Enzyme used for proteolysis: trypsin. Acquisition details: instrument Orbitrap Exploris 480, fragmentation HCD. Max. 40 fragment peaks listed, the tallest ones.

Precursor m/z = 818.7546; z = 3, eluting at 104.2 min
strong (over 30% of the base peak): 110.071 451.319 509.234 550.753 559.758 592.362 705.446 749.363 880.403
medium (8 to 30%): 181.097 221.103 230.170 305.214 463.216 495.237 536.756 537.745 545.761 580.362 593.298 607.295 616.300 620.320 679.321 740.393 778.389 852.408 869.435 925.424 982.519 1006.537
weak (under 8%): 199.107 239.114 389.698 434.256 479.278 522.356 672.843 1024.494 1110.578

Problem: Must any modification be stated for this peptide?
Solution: Yes. To report: a TMTpro tag on the N-terminus, carbamidomethylation on C13 and a TMTpro tag on K15.

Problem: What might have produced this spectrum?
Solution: [TMTpro]-EADEMHTLLQLEC[Carbamidomethyl]EK[TMTpro]
Confidence: near certain
Next best: none in contention

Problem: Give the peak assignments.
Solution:
110.071 imm H
221.103 internal-HT-H2O
239.114 internal-HT
305.214 cleaved tag
434.256 b1
451.319 y1
509.234 b6^2
550.753 b7-H2O^2
559.758 b7^2
580.362 y2
607.295 b8-H2O^2
616.300 b8^2
620.320 b3
672.843 b9^2
740.393 y3
749.363 b4
852.408 y4-NH3
869.435 y4
880.403 b5
982.519 y5
1110.578 y6
Probably mixed in: [TMTpro]-DGDSVM[Oxidation]VLPTIPEEEAK[TMTpro] (3+, m/z 818.77): y2 522.356, b4 679.321, b5 778.389, b6 925.424, y6 1006.537, b7 1024.494